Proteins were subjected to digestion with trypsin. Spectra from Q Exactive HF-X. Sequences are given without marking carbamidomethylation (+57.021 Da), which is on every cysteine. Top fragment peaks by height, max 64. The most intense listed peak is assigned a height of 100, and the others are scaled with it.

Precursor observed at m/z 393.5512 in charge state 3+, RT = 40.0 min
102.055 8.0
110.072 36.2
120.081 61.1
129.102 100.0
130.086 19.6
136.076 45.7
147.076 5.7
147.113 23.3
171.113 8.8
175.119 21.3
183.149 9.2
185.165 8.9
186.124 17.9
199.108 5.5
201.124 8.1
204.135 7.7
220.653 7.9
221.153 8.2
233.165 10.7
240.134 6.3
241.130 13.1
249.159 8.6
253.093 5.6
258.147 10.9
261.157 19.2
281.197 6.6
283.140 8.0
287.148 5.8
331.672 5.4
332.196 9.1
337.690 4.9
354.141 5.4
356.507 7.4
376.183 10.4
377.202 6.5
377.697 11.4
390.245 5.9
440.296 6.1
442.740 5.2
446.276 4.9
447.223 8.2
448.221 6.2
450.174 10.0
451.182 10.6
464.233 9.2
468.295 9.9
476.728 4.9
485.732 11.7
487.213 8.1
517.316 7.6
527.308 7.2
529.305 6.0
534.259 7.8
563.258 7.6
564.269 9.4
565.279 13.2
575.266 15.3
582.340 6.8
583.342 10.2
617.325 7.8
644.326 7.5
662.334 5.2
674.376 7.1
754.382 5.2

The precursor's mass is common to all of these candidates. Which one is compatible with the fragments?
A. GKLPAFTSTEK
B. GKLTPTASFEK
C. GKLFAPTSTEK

Candidate C, GKLFAPTSTEK.

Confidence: 99%
Marked peaks: 102.055: imm(E); 120.081: imm(F); 129.102: y(1)-H2O; 130.086: y(1)-NH3; 147.113: y(1); 186.124: b(2); 258.147: y(2)-H2O; 281.197: b(3)-H2O; 283.140: y(5)++; 331.672: y(6)++; 332.196: internal LFA; 377.202: y(3); 446.276: b(4); 464.233: y(4); 517.316: b(5); 565.279: y(5); 644.326: y(6)-H2O; 662.334: y(6)